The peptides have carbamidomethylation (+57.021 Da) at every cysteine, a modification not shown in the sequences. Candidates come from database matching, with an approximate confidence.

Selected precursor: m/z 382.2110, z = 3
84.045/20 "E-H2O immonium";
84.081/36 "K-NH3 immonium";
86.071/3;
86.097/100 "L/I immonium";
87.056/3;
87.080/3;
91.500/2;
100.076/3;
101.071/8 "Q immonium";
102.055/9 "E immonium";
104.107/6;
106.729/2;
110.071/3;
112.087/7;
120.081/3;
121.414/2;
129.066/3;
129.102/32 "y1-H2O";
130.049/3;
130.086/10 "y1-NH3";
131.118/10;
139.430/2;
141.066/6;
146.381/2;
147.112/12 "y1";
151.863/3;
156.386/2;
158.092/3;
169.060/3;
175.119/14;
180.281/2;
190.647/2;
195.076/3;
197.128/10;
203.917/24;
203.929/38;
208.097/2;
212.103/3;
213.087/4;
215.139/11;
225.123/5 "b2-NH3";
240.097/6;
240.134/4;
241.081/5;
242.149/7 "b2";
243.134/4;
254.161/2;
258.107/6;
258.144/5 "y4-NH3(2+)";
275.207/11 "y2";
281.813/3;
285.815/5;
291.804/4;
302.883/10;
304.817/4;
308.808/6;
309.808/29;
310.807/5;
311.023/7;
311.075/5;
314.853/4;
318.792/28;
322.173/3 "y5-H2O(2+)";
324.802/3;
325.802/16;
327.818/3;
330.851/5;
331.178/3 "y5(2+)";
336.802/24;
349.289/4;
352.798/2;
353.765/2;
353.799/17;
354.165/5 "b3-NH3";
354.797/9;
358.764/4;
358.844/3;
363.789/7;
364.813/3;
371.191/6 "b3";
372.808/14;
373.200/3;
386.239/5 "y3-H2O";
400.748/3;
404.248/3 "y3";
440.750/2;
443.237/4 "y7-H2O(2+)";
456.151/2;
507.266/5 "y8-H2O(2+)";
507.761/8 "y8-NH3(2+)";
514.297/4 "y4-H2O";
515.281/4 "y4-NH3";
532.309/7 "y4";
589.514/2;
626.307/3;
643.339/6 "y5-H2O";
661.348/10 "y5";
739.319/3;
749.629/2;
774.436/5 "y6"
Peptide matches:
1) LQELEQEKK	very high, 99%
Modifications: none | Calculated monoisotopic mass: 1143.6136 Da | Error: -2.1 ppm | Matched intensity: 42% | Bonds covered: 7 of 8 | Order not fixed by the main ion series: L1-Q2

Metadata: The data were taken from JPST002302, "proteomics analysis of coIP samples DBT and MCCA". Derived from Mus musculus. Conditions of this sample: treatment: IgG control pull-down. The proteins underwent trypsin digestion. MS instrument: Q Exactive | fragmentation: HCD.